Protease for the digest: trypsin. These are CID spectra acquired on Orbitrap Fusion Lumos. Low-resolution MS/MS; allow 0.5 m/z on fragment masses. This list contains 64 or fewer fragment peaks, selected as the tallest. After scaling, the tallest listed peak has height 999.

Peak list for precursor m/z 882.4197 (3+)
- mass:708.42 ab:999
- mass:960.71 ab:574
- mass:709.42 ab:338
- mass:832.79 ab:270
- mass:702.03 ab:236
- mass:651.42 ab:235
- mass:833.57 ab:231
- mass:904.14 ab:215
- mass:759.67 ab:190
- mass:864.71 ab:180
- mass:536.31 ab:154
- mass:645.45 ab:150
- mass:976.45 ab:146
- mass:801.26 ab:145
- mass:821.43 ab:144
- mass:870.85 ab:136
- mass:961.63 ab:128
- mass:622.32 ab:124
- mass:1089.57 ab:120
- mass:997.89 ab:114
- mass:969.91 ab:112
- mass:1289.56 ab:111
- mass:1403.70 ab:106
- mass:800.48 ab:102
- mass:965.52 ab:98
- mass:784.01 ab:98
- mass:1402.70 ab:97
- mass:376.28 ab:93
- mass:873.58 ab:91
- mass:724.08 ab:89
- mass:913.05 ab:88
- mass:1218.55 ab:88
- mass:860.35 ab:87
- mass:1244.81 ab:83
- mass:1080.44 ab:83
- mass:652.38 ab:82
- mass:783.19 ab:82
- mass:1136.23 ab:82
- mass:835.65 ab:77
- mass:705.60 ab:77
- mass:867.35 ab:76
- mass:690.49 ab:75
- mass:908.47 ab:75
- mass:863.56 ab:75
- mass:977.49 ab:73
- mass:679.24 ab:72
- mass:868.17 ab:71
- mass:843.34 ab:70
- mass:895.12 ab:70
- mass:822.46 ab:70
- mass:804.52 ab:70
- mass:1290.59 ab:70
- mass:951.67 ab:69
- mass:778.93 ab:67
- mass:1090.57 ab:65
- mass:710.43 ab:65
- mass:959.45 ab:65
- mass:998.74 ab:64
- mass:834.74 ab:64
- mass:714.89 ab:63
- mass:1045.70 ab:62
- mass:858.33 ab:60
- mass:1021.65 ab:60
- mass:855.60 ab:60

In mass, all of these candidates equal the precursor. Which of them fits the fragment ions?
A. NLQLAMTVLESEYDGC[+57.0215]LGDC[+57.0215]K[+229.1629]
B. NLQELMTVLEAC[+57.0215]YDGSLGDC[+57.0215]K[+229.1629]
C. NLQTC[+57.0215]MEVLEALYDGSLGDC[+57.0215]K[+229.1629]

Answer: C

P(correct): 99%
Marked peaks:
376.28 y1 +K[+229.1629]
536.31 y2 +C[+57.0215]
651.42 y3 +D
708.42 y4 +G
821.43 y5 +L
908.47 y6 +S
965.52 y7 +G
1080.44 y8 +D
622.32 y9++ +Y
778.93 y12++ +EAL
835.65 y13++ +L
976.45 b8
1089.57 b9 +L
1218.55 b10 +E
1289.56 b11 +A
645.45 b11++
1402.70 b12 +L
702.03 b12++
913.05 b16++
969.91 b17++ +L
997.89 b18++ +G
804.52 y5-NH3
959.45 b8-NH3
904.14 b16-H2O++
960.71 b17-H2O++
860.35 b7-NH3 or b15-H2O++
652.38 y3 13C
709.42 y4 13C
822.46 y5 13C
977.49 b8 13C
1090.57 b9 13C
1290.59 b11 13C
1403.70 b12 13C